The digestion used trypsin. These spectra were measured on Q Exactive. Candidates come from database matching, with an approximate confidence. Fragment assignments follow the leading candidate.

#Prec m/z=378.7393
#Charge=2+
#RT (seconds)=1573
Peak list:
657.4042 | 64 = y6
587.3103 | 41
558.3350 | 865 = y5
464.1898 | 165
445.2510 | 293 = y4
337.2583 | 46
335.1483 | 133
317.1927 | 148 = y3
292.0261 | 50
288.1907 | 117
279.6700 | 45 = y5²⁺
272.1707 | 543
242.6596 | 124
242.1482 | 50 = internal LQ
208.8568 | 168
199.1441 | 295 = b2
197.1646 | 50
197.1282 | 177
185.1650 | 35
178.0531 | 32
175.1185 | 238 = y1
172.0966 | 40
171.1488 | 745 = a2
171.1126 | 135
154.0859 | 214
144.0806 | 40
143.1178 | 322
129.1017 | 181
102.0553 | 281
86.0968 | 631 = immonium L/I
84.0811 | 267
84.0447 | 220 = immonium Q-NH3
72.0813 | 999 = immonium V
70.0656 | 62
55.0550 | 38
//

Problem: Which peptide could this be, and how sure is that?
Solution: VVLQAAR, 99%

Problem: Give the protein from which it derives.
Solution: LuxR family transcriptional regulator fused with ATPase domain (RAM_28810, A0A9R0P114), residues 284 to 290 (shared; other genes: 1).